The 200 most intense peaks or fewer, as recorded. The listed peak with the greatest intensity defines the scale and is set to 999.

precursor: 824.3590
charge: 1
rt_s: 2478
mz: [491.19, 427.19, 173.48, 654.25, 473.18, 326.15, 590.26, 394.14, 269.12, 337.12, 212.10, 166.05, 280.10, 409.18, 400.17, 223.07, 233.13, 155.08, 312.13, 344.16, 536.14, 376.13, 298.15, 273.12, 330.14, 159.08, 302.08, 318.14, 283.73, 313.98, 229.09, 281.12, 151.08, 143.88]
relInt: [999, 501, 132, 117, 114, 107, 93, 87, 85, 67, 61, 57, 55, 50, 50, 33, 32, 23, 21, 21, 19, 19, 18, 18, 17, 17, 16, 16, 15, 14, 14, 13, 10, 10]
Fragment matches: [(491.19, "y6"), (427.19, "y6-64"), (654.25, "y7"), (326.15, "PGGGG internal"), (590.26, "y7-64"), (394.14, "y5"), (269.12, "PGGG internal"), (337.12, "y4"), (212.10, "PGG internal"), (166.05, "y1"), (280.10, "y3"), (223.07, "y2"), (155.08, "PG internal"), (273.12, "y4-64"), (330.14, "y5-64"), (159.08, "y2-64"), (318.14, "YPG internal"), (229.09, "GGGG internal")]
Interpretation: GLYPGGGGM(+15.99), confident
PTMs: oxidation on M9
Elemental formula: C35H53N9O12S
Precursor error: -2.1 ppm
Explained intensity: 81%
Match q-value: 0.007

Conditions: The sample was prepared from Homo sapiens. Recorded for this sample: run type: fraction series; strain: SK-N-MC expressing HLA-A*02:01; material: cells; health: Ewing sarcoma; treatment: untreated; extract: HLA class I peptides (bb7.2 immunoprecipitation); fraction: 5. No digest: the peptides were measured without adding a protease. Run on Orbitrap Fusion.